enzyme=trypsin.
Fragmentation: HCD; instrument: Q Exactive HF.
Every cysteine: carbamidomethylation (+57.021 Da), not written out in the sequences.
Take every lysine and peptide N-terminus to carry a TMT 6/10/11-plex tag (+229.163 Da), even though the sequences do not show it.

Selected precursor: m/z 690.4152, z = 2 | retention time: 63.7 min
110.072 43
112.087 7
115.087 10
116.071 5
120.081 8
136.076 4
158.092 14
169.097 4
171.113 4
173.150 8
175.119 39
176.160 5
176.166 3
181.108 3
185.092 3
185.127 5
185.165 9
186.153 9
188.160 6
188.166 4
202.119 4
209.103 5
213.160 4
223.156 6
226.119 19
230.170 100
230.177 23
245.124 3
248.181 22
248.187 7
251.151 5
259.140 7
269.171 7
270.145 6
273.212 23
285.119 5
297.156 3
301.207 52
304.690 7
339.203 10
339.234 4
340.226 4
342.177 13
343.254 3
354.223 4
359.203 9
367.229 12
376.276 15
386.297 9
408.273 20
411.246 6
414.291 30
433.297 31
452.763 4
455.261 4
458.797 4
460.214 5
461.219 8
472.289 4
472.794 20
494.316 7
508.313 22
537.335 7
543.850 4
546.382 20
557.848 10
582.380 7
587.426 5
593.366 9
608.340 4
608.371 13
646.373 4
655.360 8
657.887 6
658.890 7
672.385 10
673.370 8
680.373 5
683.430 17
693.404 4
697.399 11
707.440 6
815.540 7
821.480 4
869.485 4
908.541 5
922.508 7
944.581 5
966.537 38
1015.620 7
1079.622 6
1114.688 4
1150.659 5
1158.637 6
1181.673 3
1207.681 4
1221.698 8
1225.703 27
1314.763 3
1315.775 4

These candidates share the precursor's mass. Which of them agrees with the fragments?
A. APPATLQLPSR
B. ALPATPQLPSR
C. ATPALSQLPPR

Choice B (ALPATPQLPSR). Ion matches (b and y): 6 for A, 12 for B and 5 for C.

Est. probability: 0.99
Assigned peaks:
175.119  y(1)
359.203  y(3)
472.289  y(4)
697.399  y(6)
869.485  y(8)
966.537  y(9)
1079.622  y(10)
301.207  b(1)
414.291  b(2)
582.380  b(4)
683.430  b(5)
908.541  b(7)
158.092  y(1)-17
245.124  y(2)-17
342.177  y(3)-17
455.261  y(4)-17
680.373  y(6)-17
273.212  a(1)
386.297  a(2)
270.145  int. PAT
339.203  int. PQL
608.340  int. PATPQL
112.087  imm(R-17)
230.170  cleaved tag